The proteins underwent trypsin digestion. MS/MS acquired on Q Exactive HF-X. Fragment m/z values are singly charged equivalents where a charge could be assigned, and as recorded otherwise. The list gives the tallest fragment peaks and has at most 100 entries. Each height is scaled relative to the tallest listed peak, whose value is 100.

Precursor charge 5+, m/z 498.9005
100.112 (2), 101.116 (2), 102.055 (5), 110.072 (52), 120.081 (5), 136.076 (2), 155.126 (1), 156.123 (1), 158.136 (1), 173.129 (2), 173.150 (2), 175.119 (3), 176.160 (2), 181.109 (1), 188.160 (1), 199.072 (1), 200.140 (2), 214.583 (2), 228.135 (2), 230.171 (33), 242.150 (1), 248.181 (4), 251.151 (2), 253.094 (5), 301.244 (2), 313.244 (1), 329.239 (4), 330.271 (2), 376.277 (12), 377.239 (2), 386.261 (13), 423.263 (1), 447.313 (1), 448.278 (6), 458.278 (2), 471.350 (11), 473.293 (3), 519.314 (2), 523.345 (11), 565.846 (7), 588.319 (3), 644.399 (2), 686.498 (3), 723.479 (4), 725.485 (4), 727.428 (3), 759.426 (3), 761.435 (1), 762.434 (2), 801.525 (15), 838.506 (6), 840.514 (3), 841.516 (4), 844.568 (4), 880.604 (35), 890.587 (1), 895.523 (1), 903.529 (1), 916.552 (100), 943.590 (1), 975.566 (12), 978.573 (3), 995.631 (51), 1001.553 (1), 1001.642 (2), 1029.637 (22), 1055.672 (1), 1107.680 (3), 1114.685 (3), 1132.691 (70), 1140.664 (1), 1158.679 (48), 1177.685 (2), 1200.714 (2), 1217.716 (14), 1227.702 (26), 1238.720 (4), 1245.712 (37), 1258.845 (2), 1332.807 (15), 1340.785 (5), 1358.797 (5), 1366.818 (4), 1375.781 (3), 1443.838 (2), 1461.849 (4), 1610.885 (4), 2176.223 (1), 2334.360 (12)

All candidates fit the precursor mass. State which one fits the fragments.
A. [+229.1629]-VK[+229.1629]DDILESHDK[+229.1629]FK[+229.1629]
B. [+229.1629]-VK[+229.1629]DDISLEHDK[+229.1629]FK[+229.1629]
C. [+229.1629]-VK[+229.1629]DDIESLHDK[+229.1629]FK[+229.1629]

The answer is C. Per candidate, the matched b and y ions number 13 for A, 13 for B and 16 for C.

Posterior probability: 0.99
Ions assigned: 102.06 -> imm. E, 110.07 -> imm. H, 120.08 -> imm. F, 230.17 -> cleaved tag, 251.15 -> int. LH, 253.09 -> int. HD, 301.24 -> a1, 329.24 -> b1, 376.28 -> y1, 473.29 -> int. K[+229.1629]D, 523.35 -> y2, 588.32 -> int. K[+229.1629]DD, 686.50 -> b2, 801.53 -> b3, 880.60 -> y3, 916.55 -> b4, 975.57 -> b11-H2O²⁺, 995.63 -> y4, 1001.64 -> a5, 1029.64 -> b5, 1114.69 -> y5-H2O, 1132.69 -> y5, 1140.66 -> b6-H2O, 1158.68 -> b6, 1217.72 -> a7, 1227.70 -> b7-H2O, 1245.71 -> b7, 1332.81 -> y7, 1340.79 -> b8-H2O, 1358.80 -> b8, 1443.84 -> y8-H2O, 1461.85 -> y8, 1610.89 -> b10